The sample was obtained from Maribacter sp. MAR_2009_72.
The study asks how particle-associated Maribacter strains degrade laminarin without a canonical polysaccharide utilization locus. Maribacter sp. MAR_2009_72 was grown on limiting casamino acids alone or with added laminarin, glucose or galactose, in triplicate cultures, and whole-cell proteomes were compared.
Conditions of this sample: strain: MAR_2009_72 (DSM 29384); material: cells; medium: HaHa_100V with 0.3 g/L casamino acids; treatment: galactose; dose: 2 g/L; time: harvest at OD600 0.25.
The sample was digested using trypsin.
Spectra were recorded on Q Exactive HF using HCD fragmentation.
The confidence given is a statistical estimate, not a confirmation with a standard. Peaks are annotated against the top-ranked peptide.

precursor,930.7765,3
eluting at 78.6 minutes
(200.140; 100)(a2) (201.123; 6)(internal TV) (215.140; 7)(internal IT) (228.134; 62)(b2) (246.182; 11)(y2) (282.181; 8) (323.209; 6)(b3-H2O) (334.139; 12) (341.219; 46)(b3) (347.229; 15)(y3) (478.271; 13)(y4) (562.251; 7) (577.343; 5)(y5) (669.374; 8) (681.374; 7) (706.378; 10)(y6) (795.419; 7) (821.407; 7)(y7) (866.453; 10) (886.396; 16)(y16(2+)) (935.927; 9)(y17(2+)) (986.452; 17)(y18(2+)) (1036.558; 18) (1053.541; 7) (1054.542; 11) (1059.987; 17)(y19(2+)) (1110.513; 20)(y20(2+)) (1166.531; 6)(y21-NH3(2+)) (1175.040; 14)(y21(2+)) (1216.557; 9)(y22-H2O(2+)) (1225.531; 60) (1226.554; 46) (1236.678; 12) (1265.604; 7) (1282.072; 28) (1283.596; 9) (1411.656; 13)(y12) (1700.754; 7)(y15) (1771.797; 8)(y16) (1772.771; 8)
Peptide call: NLITETFTVASSDFGRDDDEVMTVK - 99%
Modifications: none; Precursor error: +0.4 ppm; Share of listed intensity explained: 61%; Backbone bonds with an ion: 16 of 24; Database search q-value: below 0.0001; Measured neutral mass: 2789.308 Da